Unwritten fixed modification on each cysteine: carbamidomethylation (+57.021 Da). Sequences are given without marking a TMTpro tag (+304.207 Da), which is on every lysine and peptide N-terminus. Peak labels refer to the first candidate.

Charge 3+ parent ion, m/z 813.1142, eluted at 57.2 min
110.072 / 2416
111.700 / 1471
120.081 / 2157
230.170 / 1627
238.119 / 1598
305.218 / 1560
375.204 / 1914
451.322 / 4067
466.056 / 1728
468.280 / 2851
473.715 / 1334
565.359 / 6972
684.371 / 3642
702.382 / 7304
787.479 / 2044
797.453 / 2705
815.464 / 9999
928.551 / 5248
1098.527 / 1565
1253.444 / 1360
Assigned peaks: 451.32 y1 +K, 468.28 b1 +Y, 702.38 b3 +FS, 815.46 b4 +L, 928.55 b5 +I, 684.37 b3-H2O, 797.45 b4-H2O, 120.08 imm(F), 305.22 intact tag
Peptide matches:
* YFSLIPTGFADENINK: fairly confident, 90%
Mods: only the fixed ones
Calculated monoisotopic mass: 2436.3186 Da
Backbone bonds with an ion: 5 of 15
Protein's organism: Mus musculus
Neutral mass: 2436.321 Da

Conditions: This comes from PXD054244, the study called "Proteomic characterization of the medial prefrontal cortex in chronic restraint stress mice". Origin (species): Mus musculus. Conditions of this sample: material: medial prefrontal cortex. Proteolysis: trypsin. Data acquired on Orbitrap Fusion Lumos.